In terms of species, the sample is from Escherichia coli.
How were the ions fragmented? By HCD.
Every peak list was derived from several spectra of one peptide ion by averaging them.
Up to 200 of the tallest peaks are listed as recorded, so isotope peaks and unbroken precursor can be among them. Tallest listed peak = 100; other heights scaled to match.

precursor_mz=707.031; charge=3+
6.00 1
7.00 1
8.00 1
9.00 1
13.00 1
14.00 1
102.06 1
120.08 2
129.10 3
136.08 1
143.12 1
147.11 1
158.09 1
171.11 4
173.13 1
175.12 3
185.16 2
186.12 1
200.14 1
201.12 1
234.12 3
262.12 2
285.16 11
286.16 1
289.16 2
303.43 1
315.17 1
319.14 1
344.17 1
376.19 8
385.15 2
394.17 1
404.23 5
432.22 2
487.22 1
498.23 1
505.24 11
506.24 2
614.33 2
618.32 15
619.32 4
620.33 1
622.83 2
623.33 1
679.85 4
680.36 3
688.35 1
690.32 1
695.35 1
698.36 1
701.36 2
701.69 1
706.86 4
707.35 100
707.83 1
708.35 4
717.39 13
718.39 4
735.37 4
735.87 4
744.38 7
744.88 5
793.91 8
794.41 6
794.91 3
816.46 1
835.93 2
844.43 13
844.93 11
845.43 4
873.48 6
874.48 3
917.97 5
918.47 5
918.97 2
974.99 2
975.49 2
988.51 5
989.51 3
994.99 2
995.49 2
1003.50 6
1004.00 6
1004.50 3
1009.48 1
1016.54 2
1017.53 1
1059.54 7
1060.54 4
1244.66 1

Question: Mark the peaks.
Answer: 102.06 E immonium, 120.08 F immonium, 143.12 a2, 158.09 y1-NH3, 171.11 b2, 173.13 internal-TV-CO, 175.12 y1, 186.12 internal-GK, 200.14 internal-KA, 201.12 internal-TV, 234.12 internal-NF-CO, 262.12 internal-NF, 285.16 b3, 286.16 b3 isotope, 289.16 y3, 315.17 internal-KAD, 319.14 internal-GNF, 376.19 y4, 404.23 a4, 432.22 b4, 487.22 y5-H2O, 505.24 y5, 506.24 y5 isotope, 614.33 b6-H2O, 618.32 y6, 619.32 y6 isotope, 620.33 y6 2nd isotope, 622.83 y13(2+), 623.33 y13(2+) isotope, 679.85 y14(2+), 680.36 y14(2+) isotope, 701.36 precursor-NH3(3+), 701.69 precursor-NH3(3+) isotope, 717.39 y7, 718.39 y7 isotope, 735.37 y15-H2O(2+), 735.87 y15-H2O(2+) isotope, 744.38 y15(2+), 744.88 y15(2+) isotope, 793.91 y16(2+), 794.41 y16(2+) isotope, 794.91 y16(2+) 2nd isotope, 816.46 y8, 835.93 y17-NH3(2+), 844.43 y17(2+), 844.93 y17(2+) isotope, 845.43 y17(2+) 2nd isotope, 873.48 y9, 874.48 y9 isotope, 917.97 y18(2+), 918.47 y18(2+) isotope, 918.97 y18(2+) 2nd isotope, 974.99 y19(2+), 975.49 y19(2+) isotope, 988.51 y10, 989.51 y10 isotope, 994.99 y20-NH3(2+), 995.49 y20-NH3(2+) isotope, 1003.50 y20(2+), 1004.00 y20(2+) isotope, 1004.50 y20(2+) 2nd isotope, 1059.54 y11, 1060.54 y11 isotope, 1244.66 y13

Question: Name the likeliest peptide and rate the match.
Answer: LGNFTVENGKADGVVLESGGR
Reliability: near certain
Runners-up: none

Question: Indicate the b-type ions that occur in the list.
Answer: b2, b3 and b4.

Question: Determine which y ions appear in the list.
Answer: y1, y3, y4, y5, y6, y7, y8, y9, y10, y11, y13, y14, y15, y16, y17, y18, y19 and y20.

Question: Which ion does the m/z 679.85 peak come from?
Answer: The ion y14(2+) accounts for m/z 679.85: the last 14 residues (NGKADGVVLESGGR), charge 2+.